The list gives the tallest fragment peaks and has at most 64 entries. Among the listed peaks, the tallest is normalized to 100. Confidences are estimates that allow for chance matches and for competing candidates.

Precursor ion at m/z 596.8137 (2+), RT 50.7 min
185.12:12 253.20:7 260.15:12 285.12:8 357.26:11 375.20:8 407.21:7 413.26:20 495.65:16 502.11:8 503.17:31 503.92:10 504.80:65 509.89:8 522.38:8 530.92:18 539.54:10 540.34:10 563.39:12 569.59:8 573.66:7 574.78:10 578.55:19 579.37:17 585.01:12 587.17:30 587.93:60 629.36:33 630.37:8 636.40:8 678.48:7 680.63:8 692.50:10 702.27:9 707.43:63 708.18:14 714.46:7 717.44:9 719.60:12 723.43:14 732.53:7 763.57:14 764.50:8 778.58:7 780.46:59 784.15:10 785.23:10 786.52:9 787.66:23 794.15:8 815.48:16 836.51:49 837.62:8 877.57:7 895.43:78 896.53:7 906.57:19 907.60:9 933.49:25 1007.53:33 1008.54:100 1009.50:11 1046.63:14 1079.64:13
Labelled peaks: y2 +IK 260.15, y3 +D 375.20, y4 +F 522.38, y5 +N 636.40, y6 +S 723.43, y7 +G 780.46, y8 +D 895.43, y9 +L 1008.54, y9++ 504.80, y10 +A 1079.64, b2 +IA 185.12, b4 +LD 413.26, b9 933.49, b10 +I 1046.63, y3-H2O 357.26, y8-H2O 877.57, precursor-H2O++ 587.93, y8 isotope 896.53, y9 isotope 1009.50
Top candidate: IALDGSNFDIK [secure]
Formula: C53H85N13O18; Monoisotopic mass: 1191.6136 Da; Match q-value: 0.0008; Order not fixed by the main ion series: none

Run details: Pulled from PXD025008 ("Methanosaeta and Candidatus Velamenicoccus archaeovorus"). The proteins had been digested by trypsin. Setup: LTQ Orbitrap Velos, CID. Fragment tolerance: 0.5 m/z.